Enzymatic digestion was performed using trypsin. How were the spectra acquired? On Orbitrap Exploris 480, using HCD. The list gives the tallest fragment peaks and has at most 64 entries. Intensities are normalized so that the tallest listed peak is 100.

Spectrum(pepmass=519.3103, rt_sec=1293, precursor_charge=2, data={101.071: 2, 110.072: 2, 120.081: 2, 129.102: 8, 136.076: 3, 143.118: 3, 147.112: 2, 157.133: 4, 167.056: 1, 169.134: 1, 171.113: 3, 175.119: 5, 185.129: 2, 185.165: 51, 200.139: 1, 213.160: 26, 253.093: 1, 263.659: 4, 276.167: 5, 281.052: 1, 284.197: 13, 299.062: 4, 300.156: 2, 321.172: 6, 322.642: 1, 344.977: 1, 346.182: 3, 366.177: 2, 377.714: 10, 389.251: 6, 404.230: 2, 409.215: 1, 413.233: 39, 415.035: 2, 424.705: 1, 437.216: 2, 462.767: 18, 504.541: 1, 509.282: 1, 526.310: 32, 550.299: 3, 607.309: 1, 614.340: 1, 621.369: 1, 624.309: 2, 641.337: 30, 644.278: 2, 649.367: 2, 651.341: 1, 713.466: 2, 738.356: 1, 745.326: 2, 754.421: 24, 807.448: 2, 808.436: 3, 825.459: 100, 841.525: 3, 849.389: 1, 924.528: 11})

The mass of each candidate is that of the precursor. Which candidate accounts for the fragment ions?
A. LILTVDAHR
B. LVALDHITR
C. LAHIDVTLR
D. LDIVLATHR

LVALDHITR, choice B.

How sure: very strong
Peak assignments: 110.072 immonium H; 143.118 int VA-CO; 157.133 int AL-CO; 171.113 int VA; 175.119 y1; 185.129 int AL; 185.165 a2; 213.160 b2; 253.093 int DH; 263.659 y4^2; 276.167 y2; 284.197 b3; 300.156 int ALD; 321.172 y5^2; 366.177 int LDH; 377.714 y6^2; 389.251 y3; 404.230 y7-H2O^2; 413.233 y7^2; 437.216 int ALDH; 462.767 y8^2; 509.282 y4-NH3; 526.310 y4; 621.369 a6; 624.309 y5-NH3; 641.337 y5; 649.367 b6; 754.421 y6; 807.448 y7-H2O; 808.436 y7-NH3; 825.459 y7; 924.528 y8